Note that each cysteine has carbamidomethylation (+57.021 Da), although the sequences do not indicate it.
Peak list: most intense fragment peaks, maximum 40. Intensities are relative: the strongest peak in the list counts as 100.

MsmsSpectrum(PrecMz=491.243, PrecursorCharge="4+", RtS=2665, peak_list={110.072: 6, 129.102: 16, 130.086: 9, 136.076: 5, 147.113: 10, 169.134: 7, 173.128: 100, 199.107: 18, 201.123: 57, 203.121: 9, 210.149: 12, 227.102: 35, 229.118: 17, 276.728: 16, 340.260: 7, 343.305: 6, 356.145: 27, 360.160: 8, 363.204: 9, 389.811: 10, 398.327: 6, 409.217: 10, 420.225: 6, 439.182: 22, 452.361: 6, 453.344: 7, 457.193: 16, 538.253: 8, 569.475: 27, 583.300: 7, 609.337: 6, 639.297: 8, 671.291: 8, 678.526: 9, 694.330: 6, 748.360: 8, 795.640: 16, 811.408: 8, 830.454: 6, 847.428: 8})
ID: SLPEETVDLMVEHTSFK
Confidence in the match: 90%
Chemical formula: C86H136N20O30S
Source protein: Sulfotransferase 1A2 (SULT1A2, P50226)
Position in protein: 214-230
Taxon: Homo sapiens
Measured neutral mass: 1960.943 Da
Order taken from the database: S1-L2, P3-M10, E12-F16
Matched peaks: imm. H (110.072), y(1)-18 (129.102), y(1)-17 (130.086), y(1) (147.113), a(2) (173.128), b(2) (201.123), int(PEE) (356.145), int(DLM) (360.160), y(3)-18 (363.204), int(PEET) (457.193), b(5)-18 (538.253), b(6)-18 (639.297), int(PEETVD) (671.291), y(6) (748.360), y(7) (847.428)

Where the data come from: The sample was prepared from Homo sapiens. Cleavage enzyme: trypsin. The experiment used HCD for fragmentation.